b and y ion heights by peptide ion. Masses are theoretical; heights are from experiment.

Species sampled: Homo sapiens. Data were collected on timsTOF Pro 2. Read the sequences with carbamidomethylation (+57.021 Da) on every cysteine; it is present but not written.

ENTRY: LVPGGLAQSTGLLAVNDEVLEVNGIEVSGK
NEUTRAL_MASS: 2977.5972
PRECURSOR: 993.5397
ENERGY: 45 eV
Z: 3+
mass | INTENSITY | Ion
:-: | :-: | :-:
310.213 | 52 | b3
390.235 | 58 | y4
519.277 | 67 | y5
537.340 | 52 | b6
608.377 | 56 | b7
689.383 | 84 | y7
736.435 | 72 | b8
803.426 | 48 | y8
886.457 | 45 | y17^2
902.494 | 19 | y9
999.541 | 100 | y19^2
1031.537 | 17 | y10
1144.621 | 48 | y11
1207.704 | 14 | b13
1278.742 | 40 | b14
$$$$

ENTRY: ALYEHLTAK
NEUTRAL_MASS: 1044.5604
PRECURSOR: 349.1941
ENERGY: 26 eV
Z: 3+
mass | INTENSITY | Ion
:-: | :-: | :-:
285.174 | 86 | y5^2
319.198 | 100 | y3
431.227 | 94 | y7^2
432.282 | 36 | y4
487.769 | 74 | y8^2
569.341 | 75 | y5
614.293 | 20 | b5
698.383 | 54 | y6
861.446 | 66 | y7
$$$$

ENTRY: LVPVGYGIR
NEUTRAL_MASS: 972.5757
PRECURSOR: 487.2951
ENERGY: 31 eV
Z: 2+
mass | INTENSITY | Ion
:-: | :-: | :-:
213.160 | 6 | b2
288.203 | 6 | y2
345.224 | 12 | y3
508.288 | 18 | y4
565.309 | 69 | y5
664.378 | 77 | y6
761.430 | 100 | y7
860.499 | 5 | y8
$$$$

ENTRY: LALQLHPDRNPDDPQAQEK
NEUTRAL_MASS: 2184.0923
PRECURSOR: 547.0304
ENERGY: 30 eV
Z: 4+
mass | INTENSITY | Ion
:-: | :-: | :-:
426.271 | 100 | b4
475.251 | 51 | y4
539.355 | 38 | b5
649.310 | 63 | y11^2
676.414 | 94 | b6
700.362 | 72 | y6
755.350 | 71 | y13^2
815.389 | 39 | y7
823.880 | 44 | y14^2
880.422 | 71 | y15^2
930.416 | 37 | y8
944.451 | 56 | y16^2
1027.469 | 53 | y9
$$$$

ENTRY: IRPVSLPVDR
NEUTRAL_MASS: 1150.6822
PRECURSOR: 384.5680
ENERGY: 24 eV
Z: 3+
mass | INTENSITY | Ion
:-: | :-: | :-:
290.146 | 39 | y2
367.245 | 13 | b3
389.214 | 78 | y3
466.314 | 34 | b4
486.267 | 100 | y4
553.346 | 44 | b5
599.351 | 62 | y5
666.430 | 45 | b6
$$$$

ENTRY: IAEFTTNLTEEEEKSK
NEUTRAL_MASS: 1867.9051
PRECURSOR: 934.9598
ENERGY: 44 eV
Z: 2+
mass | INTENSITY | Ion
:-: | :-: | :-:
234.145 | 66 | y2
314.171 | 31 | b3
461.239 | 28 | b4
491.282 | 30 | y4
562.287 | 48 | b5
620.325 | 45 | y5
663.335 | 32 | b6
749.368 | 33 | y6
777.378 | 39 | b7
878.410 | 100 | y7
890.462 | 65 | b8
979.458 | 5 | y8
1092.542 | 20 | y9
1206.585 | 18 | y10
1249.595 | 26 | b11
1307.633 | 39 | y11
1408.680 | 19 | y12
1684.791 | 23 | y14
$$$$

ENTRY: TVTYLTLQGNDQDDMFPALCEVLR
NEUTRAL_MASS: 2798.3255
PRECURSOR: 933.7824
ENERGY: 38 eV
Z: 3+
mass | INTENSITY | Ion
:-: | :-: | :-:
288.203 | 23 | y2
465.234 | 100 | b4
479.263 | 82 | y8^2
578.318 | 43 | b5
676.345 | 67 | y5
679.366 | 49 | b6
789.429 | 30 | y6
792.450 | 52 | b7
860.466 | 55 | y7
920.509 | 59 | b8
940.419 | 59 | y16^2
957.519 | 68 | y8
1091.573 | 8 | b10
1104.587 | 53 | y9
1300.112 | 24 | y22^2
1350.654 | 38 | y11
$$$$

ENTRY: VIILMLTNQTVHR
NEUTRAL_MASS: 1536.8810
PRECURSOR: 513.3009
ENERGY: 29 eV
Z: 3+
mass | INTENSITY | Ion
:-: | :-: | :-:
312.178 | 48 | y2
377.701 | 51 | y6^2
411.246 | 68 | y3
428.225 | 57 | y7^2
439.328 | 32 | b4
484.767 | 53 | y8^2
512.294 | 88 | y4
550.287 | 50 | y9^2
606.830 | 50 | y10^2
640.353 | 58 | y5
663.372 | 100 | y11^2
683.452 | 39 | b6
719.914 | 66 | y12^2
754.395 | 37 | y6
855.443 | 51 | y7
968.527 | 65 | y8
1099.568 | 75 | y9
1212.652 | 31 | y10
$$$$

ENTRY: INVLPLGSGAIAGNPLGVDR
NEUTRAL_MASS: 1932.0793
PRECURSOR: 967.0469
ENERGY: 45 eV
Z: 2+
mass | INTENSITY | Ion
:-: | :-: | :-:
327.203 | 62 | b3
440.287 | 100 | b4
446.236 | 36 | y4
537.340 | 96 | b5
650.424 | 62 | b6
656.373 | 78 | y6
707.445 | 60 | b7
770.416 | 34 | y7
794.477 | 53 | b8
827.437 | 19 | y8
851.499 | 44 | b9
898.474 | 38 | y9
922.536 | 64 | b10
1011.558 | 65 | y10
1035.620 | 48 | b11
1082.595 | 35 | y11
1106.657 | 44 | b12
1139.617 | 55 | y12
1283.670 | 44 | y14
1396.754 | 53 | y15
1493.807 | 55 | y16
$$$$

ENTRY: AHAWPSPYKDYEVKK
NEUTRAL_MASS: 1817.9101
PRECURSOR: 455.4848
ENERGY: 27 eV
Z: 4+
mass | INTENSITY | Ion
:-: | :-: | :-:
466.220 | 60 | b4
585.314 | 100 | y9^2
650.305 | 30 | b6
666.382 | 55 | y5
781.409 | 62 | y6
1153.542 | 6 | b10
1256.652 | 45 | y10
$$$$